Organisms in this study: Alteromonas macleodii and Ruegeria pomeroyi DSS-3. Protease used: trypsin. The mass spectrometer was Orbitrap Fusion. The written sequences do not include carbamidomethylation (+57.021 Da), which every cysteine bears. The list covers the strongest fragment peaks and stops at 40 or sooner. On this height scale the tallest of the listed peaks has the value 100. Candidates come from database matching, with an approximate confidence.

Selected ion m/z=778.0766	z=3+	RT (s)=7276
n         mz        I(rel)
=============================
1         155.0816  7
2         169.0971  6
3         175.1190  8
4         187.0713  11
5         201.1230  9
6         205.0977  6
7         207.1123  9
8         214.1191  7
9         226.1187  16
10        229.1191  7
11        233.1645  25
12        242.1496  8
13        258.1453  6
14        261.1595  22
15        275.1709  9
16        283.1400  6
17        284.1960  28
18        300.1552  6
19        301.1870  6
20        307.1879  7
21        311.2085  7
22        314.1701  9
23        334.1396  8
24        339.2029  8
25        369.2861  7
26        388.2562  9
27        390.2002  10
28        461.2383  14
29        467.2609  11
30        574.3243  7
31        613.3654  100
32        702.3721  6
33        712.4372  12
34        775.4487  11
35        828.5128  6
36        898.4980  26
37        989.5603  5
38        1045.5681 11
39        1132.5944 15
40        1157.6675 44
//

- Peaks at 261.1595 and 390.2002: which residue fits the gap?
  It works out to 129.0407, which fits glutamate (E) (residue mass 129.0426).

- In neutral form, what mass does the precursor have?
  Evaluating 3 × (m/z − 1.00728) gives 2331.208 Da.

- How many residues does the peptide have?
  A total of 23 residues.

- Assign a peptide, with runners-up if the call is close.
  - FLEALGAEGVNVSFGEVPGALQK: 0.99

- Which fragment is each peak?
  y6: 613.3654
y9: 898.4980
a2: 233.1645
b2: 261.1595
internal PGA: 226.1187
y11: 1132.5944
b4: 461.2383
y7: 712.4372
y10: 1045.5681
internal PGALQ: 467.2609
internal EG: 187.0713
b3: 390.2002
internal EV-CO: 201.1230
internal LEA: 314.1701
y3: 388.2562
y2: 275.1709
internal PGAL: 339.2029
internal FGE: 334.1396
internal LQ: 242.1496
b5: 574.3243
internal EV: 229.1191
internal PG: 155.0816
internal VN: 214.1191
y6++: 307.1879
y2-NH3: 258.1453
b7: 702.3721
internal FG: 205.0977

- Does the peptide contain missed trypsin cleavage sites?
  Zero.

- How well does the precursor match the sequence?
  Theoretical m/z = 778.0776, thus error = -1.3 ppm.

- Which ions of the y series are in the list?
  y2, y3, y6, y7, y9, y10 and y11.